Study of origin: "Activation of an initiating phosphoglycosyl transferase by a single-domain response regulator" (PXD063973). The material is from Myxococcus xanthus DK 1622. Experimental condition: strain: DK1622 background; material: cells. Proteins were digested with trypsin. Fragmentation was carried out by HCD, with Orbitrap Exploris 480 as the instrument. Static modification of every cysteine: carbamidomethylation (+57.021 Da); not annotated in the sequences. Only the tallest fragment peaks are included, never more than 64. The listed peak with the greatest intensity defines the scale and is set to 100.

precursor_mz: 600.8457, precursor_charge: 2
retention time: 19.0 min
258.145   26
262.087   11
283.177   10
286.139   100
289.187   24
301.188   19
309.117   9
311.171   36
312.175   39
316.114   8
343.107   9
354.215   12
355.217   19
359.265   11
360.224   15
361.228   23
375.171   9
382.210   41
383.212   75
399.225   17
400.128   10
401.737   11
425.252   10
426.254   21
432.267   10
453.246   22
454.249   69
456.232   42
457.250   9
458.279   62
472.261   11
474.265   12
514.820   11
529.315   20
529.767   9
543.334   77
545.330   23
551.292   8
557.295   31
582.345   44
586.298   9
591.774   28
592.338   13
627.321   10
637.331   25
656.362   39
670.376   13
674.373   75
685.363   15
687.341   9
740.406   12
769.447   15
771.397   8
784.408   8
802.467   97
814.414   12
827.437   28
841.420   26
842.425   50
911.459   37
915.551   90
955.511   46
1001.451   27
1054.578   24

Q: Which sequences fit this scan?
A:
#1 DGILKEGEIVK, 0.99

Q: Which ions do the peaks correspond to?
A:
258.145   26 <a3>
262.087   11 <?>
283.177   10 <?>
286.139   100 <b3>
289.187   24 <?>
301.188   19 <?>
309.117   9 <?>
311.171   36 <?>
312.175   39 <?>
316.114   8 <EGE internal>
343.107   9 <?>
354.215   12 <?>
355.217   19 <?>
359.265   11 <y3>
360.224   15 <?>
361.228   23 <?>
375.171   9 <?>
382.210   41 <?>
383.212   75 <?>
399.225   17 <b4>
400.128   10 <?>
401.737   11 <y7++>
425.252   10 <?>
426.254   21 <?>
432.267   10 <?>
453.246   22 <?>
454.249   69 <?>
456.232   42 <?>
457.250   9 <?>
458.279   62 <y8++>
472.261   11 <?>
474.265   12 <?>
514.820   11 <y9++>
529.315   20 <?>
529.767   9 <?>
543.334   77 <y10++>
545.330   23 <y5>
551.292   8 <?>
557.295   31 <?>
582.345   44 <?>
586.298   9 <?>
591.774   28 <?>
592.338   13 <precursor-NH3++>
627.321   10 <?>
637.331   25 <?>
656.362   39 <b6>
670.376   13 <?>
674.373   75 <y6>
685.363   15 <?>
687.341   9 <?>
740.406   12 <?>
769.447   15 <?>
771.397   8 <?>
784.408   8 <?>
802.467   97 <y7>
814.414   12 <?>
827.437   28 <?>
841.420   26 <?>
842.425   50 <b8>
911.459   37 <?>
915.551   90 <y8>
955.511   46 <b9>
1001.451   27 <?>
1054.578   24 <b10>

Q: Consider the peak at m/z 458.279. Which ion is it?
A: m/z 458.279 is due to y8++, that is, the last 8 residues (LKEGEIVK), charge 2+.

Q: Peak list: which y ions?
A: y3, y5, y6, y7, y8, y9 and y10.

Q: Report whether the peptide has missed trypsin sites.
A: Cleavage was missed after K5, for a total of 1.